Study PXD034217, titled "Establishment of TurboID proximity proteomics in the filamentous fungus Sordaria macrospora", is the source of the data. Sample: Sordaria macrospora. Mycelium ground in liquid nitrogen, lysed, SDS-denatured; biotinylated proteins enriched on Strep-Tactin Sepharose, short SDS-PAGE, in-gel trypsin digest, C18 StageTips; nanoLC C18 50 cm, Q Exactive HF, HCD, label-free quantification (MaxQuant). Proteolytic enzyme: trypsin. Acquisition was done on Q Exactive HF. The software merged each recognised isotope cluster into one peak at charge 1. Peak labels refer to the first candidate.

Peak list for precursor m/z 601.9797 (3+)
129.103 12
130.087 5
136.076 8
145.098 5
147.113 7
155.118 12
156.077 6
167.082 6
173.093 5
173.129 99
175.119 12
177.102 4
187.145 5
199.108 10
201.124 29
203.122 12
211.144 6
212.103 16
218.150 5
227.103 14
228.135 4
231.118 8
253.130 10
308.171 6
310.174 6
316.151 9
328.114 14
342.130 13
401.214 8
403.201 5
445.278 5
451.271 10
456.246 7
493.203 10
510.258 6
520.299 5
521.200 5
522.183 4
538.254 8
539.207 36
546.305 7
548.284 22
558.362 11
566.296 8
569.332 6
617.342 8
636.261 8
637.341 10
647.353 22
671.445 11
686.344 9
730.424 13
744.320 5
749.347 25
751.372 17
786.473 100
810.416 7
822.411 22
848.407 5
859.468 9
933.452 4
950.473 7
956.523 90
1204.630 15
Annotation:
129.103: y1-H2O
130.087: y1-NH3
136.076: immonium Y
147.113: y1
212.103: b2
308.171: int AHV
310.174: y2
328.114: int PDD
521.200: b5-H2O
522.183: b5-NH3
538.254: int PDDPL
539.207: b5
546.305: y4
548.284: int PEIAH
617.342: y5
636.261: b6
647.353: int PEIAHV
730.424: y6
749.347: b7
848.407: b8
859.468: y7
956.523: y8
Candidate: PNPDDPLVPEIAHVYK [99%]
Modifications: none
Molecular formula: C83H126N20O25
Theoretical neutral mass: 1802.9203 Da
Bond coverage: 11 of 15
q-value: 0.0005
From protein: Ubiquitin-conjugating enzyme E2-16 kDa (SMACR_08740, A0A8S8ZYI9)
Location: 113-128
Cleavage: one end was not made by the enzyme
Order not shown by the fragments: P1-N2, P3-D5, H13-V14